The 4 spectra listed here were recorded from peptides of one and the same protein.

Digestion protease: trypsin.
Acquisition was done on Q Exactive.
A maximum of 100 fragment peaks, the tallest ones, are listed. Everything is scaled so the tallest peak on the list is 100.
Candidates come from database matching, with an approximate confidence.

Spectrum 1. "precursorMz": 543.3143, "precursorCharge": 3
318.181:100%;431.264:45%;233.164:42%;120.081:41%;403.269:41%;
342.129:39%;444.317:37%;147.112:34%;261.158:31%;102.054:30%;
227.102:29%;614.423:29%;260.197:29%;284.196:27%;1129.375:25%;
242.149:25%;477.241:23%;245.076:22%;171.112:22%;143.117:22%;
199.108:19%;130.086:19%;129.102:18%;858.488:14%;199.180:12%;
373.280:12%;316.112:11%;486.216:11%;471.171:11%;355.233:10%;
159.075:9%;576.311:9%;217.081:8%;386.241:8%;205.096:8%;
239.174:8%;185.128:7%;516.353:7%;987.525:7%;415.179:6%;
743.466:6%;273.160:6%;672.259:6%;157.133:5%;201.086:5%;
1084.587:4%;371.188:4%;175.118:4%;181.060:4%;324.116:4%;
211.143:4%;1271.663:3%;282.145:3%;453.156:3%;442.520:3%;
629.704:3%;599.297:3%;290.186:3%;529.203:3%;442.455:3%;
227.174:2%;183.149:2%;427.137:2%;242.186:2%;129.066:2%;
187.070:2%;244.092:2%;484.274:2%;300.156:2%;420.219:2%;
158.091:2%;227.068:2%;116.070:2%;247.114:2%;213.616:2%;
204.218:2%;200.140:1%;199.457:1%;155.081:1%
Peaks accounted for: {"147.112": "y1", "260.197": "y2", "373.280": "y3", "444.317": "y4", "614.423": "y6", "743.466": "y7", "858.488": "y8", "987.525": "y9", "1084.587": "y10", "261.158": "b2", "318.181": "b3", "431.264": "b4", "129.102": "y1-18", "130.086": "y1-17", "242.186": "y2-18", "233.164": "a2", "290.186": "a3", "403.269": "a4", "143.117": "int. GI-28", "157.133": "int. AL-28", "171.112": "int. GI", "183.149": "int. LP-28", "185.128": "int. AL", "199.108": "int. PE-28", "199.180": "int. IL-28", "201.086": "int. EA", "205.096": "int. FG", "211.143": "int. LP", "217.081": "int. ED-28", "227.068": "int. ED-18", "227.102": "int. PE", "227.174": "int. IL", "242.149": "int. AVA", "245.076": "int. ED", "282.145": "int. EAV-18", "284.196": "int. GIL", "300.156": "int. EAV", "316.112": "int. DEA", "324.116": "int. PED-18", "342.129": "int. PED", "355.233": "int. AVAL", "371.188": "int. EAVA", "415.179": "int. DEAV", "471.171": "int. PEDE", "102.054": "immonium E", "120.081": "immonium F"}
Match: IFGILPEDEAVALIK
How sure: 99%

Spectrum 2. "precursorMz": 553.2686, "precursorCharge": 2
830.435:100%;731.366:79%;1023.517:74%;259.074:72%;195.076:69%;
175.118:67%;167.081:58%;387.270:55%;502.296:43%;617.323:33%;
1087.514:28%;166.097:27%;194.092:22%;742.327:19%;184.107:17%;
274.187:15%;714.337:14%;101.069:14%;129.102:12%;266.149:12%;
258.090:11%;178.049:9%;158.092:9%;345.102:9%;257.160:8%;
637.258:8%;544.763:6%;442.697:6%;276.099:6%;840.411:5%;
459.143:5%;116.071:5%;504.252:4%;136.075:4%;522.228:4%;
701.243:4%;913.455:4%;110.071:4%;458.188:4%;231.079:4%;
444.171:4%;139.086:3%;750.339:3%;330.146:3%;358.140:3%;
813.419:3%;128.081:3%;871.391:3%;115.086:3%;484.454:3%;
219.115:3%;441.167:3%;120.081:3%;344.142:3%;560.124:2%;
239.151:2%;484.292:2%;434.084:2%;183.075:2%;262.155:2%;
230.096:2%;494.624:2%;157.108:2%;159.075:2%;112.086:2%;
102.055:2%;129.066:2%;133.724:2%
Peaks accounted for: {"175.118": "y1", "274.187": "y2", "387.270": "y3", "502.296": "y4", "617.323": "y5", "731.366": "y6", "830.435": "y7", "276.099": "b2", "157.108": "y1-18", "158.092": "y1-17", "257.160": "y2-17", "714.337": "y6-17", "258.090": "b2-18", "259.074": "b2-17", "358.140": "b3-17", "101.069": "a1", "344.142": "int. DDL", "345.102": "int. NDD", "444.171": "int. VNDD", "458.188": "int. NDDL", "112.086": "immonium R-17"}
Match: QM(+15.99)VNDDLVR
How sure: 99%

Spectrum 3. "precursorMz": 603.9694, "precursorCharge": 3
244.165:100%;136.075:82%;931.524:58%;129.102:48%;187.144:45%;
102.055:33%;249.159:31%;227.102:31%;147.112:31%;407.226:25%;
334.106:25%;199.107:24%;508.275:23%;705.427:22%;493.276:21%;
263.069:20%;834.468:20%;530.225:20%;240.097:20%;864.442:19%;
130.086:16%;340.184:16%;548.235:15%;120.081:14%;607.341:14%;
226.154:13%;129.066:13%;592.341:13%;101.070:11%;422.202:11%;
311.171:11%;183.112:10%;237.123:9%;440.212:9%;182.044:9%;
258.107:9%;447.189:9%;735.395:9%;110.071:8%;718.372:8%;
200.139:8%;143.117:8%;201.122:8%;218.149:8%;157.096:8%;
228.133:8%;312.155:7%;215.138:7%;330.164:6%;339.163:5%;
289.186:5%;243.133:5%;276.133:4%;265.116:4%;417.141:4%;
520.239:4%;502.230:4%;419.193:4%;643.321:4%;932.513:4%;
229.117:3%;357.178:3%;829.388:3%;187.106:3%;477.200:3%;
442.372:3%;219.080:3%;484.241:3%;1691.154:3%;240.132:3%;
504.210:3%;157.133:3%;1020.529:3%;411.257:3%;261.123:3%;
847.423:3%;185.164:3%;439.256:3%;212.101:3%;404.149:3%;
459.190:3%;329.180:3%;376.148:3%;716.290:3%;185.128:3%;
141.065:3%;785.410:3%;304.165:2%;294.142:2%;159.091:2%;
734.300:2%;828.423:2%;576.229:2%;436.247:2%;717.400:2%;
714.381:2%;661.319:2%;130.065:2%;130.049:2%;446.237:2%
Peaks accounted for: {"147.112": "y1", "244.165": "y2", "407.226": "y3", "508.275": "y4", "607.341": "y5", "735.395": "y6", "864.442": "y7", "1020.529": "y9", "215.138": "b2", "330.164": "b3", "477.200": "b4", "548.235": "b5", "661.319": "b6", "129.102": "y1-18", "130.086": "y1-17", "226.154": "y2-18", "718.372": "y6-17", "847.423": "y7-17", "312.155": "b3-18", "459.190": "b4-18", "484.241": "b5-64", "530.225": "b5-18", "187.144": "a2", "520.239": "a5", "311.171": "int. QVT-18", "329.180": "int. QVT", "334.106": "int. DM(+15.99)A", "339.163": "int. VEQ-18", "357.178": "int. VEQ", "447.189": "int. IDM(+15.99)A", "101.070": "immonium Q", "102.055": "immonium E", "136.075": "immonium Y"}
Match: TIDM(+15.99)ALEGVEQVTYPK
How sure: 99%
Likely co-fragmented peptide: IYPELVGFAAK (2+), giving y2 218.149, y3 289.186, y5 493.276, y6 592.341, y7 705.427, y8 834.468, y9 931.524

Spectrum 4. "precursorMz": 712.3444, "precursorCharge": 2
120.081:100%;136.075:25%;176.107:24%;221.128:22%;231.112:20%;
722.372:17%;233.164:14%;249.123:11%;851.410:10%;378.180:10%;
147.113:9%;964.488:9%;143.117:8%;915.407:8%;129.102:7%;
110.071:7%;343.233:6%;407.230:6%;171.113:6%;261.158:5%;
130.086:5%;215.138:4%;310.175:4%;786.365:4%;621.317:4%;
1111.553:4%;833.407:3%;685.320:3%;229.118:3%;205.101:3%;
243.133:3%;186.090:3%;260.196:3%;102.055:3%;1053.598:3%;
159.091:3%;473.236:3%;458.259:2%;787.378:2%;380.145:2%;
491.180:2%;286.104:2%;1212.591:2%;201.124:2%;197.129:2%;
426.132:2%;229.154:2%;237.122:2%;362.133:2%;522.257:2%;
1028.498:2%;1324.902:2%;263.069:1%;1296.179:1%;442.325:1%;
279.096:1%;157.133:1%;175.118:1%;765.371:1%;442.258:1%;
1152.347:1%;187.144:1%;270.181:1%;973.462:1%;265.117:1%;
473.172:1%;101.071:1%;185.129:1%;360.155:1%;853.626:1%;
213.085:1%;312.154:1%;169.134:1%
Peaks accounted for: {"147.113": "y1", "260.196": "y2", "407.230": "y3", "522.257": "y4", "685.320": "y5", "786.365": "y6", "915.407": "y7", "1028.498": "y8", "249.123": "b2", "129.102": "y1-18", "130.086": "y1-17", "343.233": "y3-64", "458.259": "y4-64", "722.372": "y6-64", "851.410": "y7-64", "231.112": "b2-18", "378.180": "b3-18", "221.128": "a2", "215.138": "int. LE-28", "233.164": "int. FL-28", "237.122": "int. TY-28", "243.133": "int. LE", "261.158": "int. FL", "263.069": "int. DM(+15.99)", "265.117": "int. TY", "279.096": "int. YD", "362.133": "int. TYD-18", "380.145": "int. TYD", "426.132": "int. YDM(+15.99)", "102.055": "immonium E", "120.081": "immonium F", "136.075": "immonium Y"}
Match: FTFLETYDM(+15.99)LK
How sure: 99%

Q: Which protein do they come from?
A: Pyruvate:ferredoxin (Flavodoxin) oxidoreductase (HMPREF9195_00206, A0AA87NRN2, Treponema medium).

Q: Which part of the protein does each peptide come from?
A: QMVNDDLVR (194-202), FTFLETYDMLK (499-509), IFGILPEDEAVALIK (576-590), TIDMALEGVEQVTYPK (611-626).

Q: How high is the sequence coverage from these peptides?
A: The peptides cover 51 of the 1184 residues, i.e. 4%.